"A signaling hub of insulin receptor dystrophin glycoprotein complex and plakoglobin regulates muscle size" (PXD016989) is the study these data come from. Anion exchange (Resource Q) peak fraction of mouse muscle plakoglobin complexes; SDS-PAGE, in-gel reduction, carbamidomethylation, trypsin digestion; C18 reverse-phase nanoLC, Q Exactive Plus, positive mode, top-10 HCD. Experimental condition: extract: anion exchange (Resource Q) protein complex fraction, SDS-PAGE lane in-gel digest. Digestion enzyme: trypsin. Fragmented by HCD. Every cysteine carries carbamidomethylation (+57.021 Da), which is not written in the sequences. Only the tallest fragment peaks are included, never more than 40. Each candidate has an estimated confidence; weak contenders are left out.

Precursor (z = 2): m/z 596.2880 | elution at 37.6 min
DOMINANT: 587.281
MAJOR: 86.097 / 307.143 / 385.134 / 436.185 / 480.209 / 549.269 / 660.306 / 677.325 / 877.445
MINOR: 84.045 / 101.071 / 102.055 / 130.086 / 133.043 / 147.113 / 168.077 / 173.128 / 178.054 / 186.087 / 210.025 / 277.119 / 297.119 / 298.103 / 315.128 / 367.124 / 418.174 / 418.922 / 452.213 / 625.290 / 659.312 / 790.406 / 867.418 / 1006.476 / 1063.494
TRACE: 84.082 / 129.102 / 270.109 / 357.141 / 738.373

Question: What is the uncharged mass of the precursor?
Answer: Using (m/z − 1.00728) × 2, the mass is 1190.561 Da.

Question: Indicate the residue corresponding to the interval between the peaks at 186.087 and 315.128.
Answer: The step is 129.041; glutamate (E) has residue mass 129.043 and matches it.

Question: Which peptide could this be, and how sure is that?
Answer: QGESIQLECK
ID confidence: very strong

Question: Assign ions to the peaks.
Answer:
587.281	p-H2O^2
677.325	y5
307.143	y2
549.269	y4
660.306	y5-NH3
86.097	imm. L/I
877.445	y7
385.134	b4-NH3
436.185	y3
102.055	imm. E
790.406	y6
84.045	imm. E-H2O
147.113	y1
1063.494	y9
298.103	b3-NH3
101.071	a1
186.087	b2
418.174	y3-H2O
315.128	b3
867.418	b8-H2O
130.086	y1-NH3
297.119	b3-H2O
1006.476	y8
133.043	imm. C(cam)
168.077	b2-H2O
659.312	y5-H2O
625.290	b6-H2O
129.102	y1-H2O
738.373	b7-H2O
84.082	imm. K-NH3

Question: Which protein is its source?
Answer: Titin (Ttn, A2ASS6), residues 7266 to 7275.

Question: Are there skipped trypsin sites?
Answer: No.

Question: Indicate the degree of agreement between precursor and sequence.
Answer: From the calculated m/z, 596.2873, an error of +1.1 ppm follows.